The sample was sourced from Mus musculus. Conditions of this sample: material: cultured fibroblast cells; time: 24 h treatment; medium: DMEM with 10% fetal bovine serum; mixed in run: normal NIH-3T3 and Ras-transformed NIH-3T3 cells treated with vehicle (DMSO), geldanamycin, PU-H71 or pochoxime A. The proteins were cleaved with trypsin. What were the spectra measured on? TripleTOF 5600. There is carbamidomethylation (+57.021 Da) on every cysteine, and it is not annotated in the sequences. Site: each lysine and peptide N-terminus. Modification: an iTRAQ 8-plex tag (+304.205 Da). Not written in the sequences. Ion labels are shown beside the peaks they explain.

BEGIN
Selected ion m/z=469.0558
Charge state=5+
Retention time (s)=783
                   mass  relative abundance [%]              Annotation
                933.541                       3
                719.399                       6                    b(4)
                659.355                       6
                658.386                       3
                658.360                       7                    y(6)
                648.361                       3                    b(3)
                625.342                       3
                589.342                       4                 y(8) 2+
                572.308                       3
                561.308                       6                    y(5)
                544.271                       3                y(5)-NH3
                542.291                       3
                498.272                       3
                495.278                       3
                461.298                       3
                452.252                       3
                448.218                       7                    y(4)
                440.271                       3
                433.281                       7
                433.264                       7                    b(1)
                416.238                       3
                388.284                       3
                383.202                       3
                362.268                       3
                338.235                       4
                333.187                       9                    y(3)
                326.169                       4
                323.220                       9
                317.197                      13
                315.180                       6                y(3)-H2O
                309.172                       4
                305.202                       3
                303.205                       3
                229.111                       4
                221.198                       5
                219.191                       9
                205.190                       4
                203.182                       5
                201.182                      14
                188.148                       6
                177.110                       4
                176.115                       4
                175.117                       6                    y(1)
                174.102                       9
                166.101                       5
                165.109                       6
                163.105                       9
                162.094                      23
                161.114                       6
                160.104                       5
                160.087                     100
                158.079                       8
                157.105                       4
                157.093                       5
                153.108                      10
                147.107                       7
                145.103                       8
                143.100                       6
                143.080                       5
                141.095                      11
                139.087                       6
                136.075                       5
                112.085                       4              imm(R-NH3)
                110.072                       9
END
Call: QQSAAASTDSKPIDASR
Estimated probability: 0.90
Also possible: none
Calculated monoisotopic mass: 2340.2495 Da
Error: -2.9 ppm
Explained intensity: 15%
Bond coverage: 9 of 16
Measured neutral mass: 2340.243 Da
Order not shown by the fragments: Q2-S3, A5-D9, S10-K11, A15-S16